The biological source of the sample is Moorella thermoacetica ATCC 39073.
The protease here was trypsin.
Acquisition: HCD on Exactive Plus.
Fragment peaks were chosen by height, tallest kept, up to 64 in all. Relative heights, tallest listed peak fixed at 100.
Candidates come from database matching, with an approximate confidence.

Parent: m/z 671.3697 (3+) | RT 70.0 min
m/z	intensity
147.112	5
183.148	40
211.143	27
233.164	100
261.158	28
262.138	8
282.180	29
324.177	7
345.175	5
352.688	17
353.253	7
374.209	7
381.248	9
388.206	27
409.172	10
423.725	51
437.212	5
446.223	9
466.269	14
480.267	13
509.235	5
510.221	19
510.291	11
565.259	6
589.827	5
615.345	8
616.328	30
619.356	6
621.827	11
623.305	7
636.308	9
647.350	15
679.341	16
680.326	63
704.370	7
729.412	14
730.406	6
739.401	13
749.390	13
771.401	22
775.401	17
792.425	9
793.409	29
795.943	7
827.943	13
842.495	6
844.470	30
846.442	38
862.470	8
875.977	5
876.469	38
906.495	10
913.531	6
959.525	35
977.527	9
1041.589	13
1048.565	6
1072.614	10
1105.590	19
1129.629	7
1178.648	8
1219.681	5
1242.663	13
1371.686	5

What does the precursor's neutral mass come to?
From (m/z − 1.00728) × 3 we get 2011.087 Da.

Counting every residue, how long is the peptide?
A total of 19 residues.

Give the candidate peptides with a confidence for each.
LFPLAVEHGAALIGLTM(ox)N(deam)K
Confidence: confident, 99%
Lower-ranked matches: none in contention

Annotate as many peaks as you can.
a2 at 233.164 | y6 at 680.326 | PL-28 internal at 183.148 | y17(2+) at 876.469 | y9-18 at 959.525 | y17-64(2+) at 844.470 | y6-64 at 616.328 | y7 at 793.409 | PLA internal at 282.180 | b2 at 261.158 | PL internal at 211.143 | y7-18(2+) at 388.206 | y15(2+) at 771.401 | y4 at 510.221 | y11 at 1105.590 | y7-18 at 775.401 | PLAVEH internal at 647.350 | y7-64 at 729.412 | y9-18(2+) at 480.267 | y11-64 at 1041.589 | y15-64(2+) at 739.401 | y16(2+) at 827.943 | PLAVE internal at 510.291 | y12(2+) at 621.827 | y8 at 906.495 | y3 at 409.172 | PLAV internal at 381.248 | y9 at 977.527 | y4-64 at 446.223 | y2 at 262.138 | y12-64 at 1178.648 | y5 at 623.305 | y16-64(2+) at 795.943 | y9-64 at 913.531 | y8-64 at 842.495 | y10 at 1048.565 | b17(2+) at 875.977 | y3-64 at 345.175 | y12-64(2+) at 589.827 | y13 at 1371.686 | y1 at 147.112 | AVEH internal at 437.212 | b12 at 1219.681

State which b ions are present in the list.
b2, b12 and b17.

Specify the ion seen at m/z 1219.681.
m/z 1219.681, ion b12, the first 12 residues (LFPLAVEHGAAL), charge 1+.

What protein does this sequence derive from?
5-methyltetrahydrofolate:corrinoid/iron-sulfur protein co-methyltransferase (acsE, Q46389), residues 108 to 126 (shared; other genes: 1).

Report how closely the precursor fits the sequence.
We calculate m/z 671.3677, so the error is +3.0 ppm.